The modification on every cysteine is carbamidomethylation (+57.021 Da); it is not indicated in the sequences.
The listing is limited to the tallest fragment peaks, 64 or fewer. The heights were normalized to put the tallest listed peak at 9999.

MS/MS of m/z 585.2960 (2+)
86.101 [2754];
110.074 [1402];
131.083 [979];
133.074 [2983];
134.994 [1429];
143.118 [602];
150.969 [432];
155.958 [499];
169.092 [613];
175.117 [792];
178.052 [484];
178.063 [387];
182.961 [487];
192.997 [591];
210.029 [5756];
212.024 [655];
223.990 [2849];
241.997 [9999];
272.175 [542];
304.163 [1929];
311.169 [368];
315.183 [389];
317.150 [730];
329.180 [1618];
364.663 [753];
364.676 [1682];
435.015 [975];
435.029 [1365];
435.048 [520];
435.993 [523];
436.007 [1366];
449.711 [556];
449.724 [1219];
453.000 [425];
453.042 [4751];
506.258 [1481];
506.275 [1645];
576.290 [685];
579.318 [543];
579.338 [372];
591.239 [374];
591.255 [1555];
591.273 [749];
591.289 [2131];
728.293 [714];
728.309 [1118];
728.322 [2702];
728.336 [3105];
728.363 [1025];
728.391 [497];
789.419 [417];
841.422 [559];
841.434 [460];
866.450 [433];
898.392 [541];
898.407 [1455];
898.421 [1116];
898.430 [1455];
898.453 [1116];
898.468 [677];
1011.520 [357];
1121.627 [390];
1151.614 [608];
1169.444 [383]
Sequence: SALGIHSAEER
Reliability: 0.99
Modified residues: none
Calculated mass: 1168.5836 Da
Matched intensity: 24%
Precursor neutral mass: 1168.577 Da
Peak annotations: immonium H 110.074; a2 131.083; y1 175.117; y2 304.163; b4-H2O 311.169; b4 329.180; y6^2+ 364.676; y8^2+ 449.724; y9^2+ 506.258; precursor-H2O^2+ 576.290; b6 579.318; y5 591.273; y6 728.336; y7 841.422; b9 866.450; y8 898.430; y9 1011.520

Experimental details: The sample was prepared from Streptomyces globisporus. Streptomyces isolates from the rhizosphere of wild medicinal plants are screened for novel bioactive compounds, with shotgun proteomics used to support discovery and characterization. Isolates were grown in ISP-4 broth for three days and their intracellular proteins were profiled. Recorded for this sample: material: mycelium; setting: rhizosphere isolate of wild medicinal plants; medium: ISP-4 broth; time: 3 days growth; extract: intracellular proteins, tryptic digest. Digestion of the proteins employed trypsin. Spectra from TripleTOF 5600.